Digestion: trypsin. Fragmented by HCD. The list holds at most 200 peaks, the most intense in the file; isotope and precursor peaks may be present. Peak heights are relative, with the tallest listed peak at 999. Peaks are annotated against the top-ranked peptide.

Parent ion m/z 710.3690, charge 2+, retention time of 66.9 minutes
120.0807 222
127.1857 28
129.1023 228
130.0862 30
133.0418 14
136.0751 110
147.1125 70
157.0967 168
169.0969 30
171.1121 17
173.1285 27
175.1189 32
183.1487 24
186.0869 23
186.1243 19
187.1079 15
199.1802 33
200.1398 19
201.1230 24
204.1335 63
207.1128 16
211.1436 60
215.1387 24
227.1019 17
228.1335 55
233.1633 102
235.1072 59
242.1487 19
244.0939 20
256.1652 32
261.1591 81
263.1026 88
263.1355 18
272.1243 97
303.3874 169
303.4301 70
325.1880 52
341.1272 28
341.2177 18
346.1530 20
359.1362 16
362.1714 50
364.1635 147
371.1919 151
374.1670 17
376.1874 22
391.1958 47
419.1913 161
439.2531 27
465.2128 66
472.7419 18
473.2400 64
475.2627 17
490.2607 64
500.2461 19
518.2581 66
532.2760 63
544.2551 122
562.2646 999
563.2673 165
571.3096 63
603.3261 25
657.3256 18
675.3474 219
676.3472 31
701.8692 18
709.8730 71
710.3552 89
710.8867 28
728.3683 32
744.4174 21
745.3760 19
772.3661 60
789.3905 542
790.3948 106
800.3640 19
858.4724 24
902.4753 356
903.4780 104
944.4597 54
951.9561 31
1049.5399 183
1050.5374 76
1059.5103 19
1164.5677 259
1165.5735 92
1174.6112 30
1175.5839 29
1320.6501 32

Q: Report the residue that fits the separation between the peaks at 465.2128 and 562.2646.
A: The gap equals 97.0518 and corresponds to proline (P), which has a residue mass of 97.0528.

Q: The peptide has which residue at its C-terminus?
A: Lysine, i.e. K.

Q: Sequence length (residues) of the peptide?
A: The peptide is 13 residues long.

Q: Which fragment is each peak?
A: y1 +K 147.1125 | y2 +G 204.1335 | y3 +C[Carbamidomethyl] 364.1635 | y4 +T 465.2128 | y5 +P 562.2646 | y6 +L 675.3474 | y7 +N 789.3905 | y8 +I 902.4753 | y9 +F 1049.5399 | y10 +D 1164.5677 | y12 +GV 1320.6501 | b2 +VG 157.0967 | b3 +V 256.1652 | b4 +D 371.1919 | b5 +F 518.2581 | b8 +INL 858.4724 | y1-NH3 130.0862 | y2-H2O 186.1243 | y2-NH3 187.1079 | y3-H2O 346.1530 | y5-H2O 544.2551 | y7-NH3 772.3661 | b5-H2O 500.2461 | a2 129.1023 | internal LP-CO 183.1487 | internal IN-CO 200.1398 | internal LP 211.1436 | internal IN 228.1335 | internal FI-CO 233.1633 | internal DF-CO 235.1072 | internal FI 261.1591 | internal DF 263.1026 | internal GVD 272.1243 | internal NLP 325.1880 | internal PTC[Carbamidomethyl]-H2O 341.1272 | internal INL 341.2177 | internal PTC[Carbamidomethyl] 359.1362 | internal VDF 362.1714 | internal DFI 376.1874 | internal GVDF 419.1913 | imm(F) 120.0807 | imm(C(cam)) 133.0418 | y5 isotope 563.2673 | y6 isotope 676.3472 | y7 isotope 790.3948 | y8 isotope 903.4780 | y9 isotope 1050.5374 | y10 isotope 1165.5735

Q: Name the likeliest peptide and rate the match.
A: VGVDFINLPTC[Carbamidomethyl]GK, probability 99%